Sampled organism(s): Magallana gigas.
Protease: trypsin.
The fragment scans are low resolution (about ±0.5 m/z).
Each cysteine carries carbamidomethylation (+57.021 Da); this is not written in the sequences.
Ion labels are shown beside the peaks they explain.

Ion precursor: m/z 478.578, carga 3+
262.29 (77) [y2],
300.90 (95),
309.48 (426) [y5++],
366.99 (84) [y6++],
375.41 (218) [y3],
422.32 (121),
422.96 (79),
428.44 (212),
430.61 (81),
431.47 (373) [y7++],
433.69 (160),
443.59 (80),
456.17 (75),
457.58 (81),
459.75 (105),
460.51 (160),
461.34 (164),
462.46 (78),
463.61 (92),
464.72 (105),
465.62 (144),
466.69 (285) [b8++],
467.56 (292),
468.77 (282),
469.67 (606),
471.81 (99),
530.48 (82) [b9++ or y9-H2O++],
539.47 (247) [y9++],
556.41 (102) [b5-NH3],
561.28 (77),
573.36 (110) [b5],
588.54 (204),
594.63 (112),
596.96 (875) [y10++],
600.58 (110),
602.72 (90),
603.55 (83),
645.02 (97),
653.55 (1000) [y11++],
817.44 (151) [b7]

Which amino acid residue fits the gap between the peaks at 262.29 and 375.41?
The step is 113.12; leucine or isoleucine (L/I) has residue mass 113.08 and matches it.

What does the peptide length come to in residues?
12 residues long.

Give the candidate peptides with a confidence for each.
KIDTDEDNKLSR
Confidence in the match: confident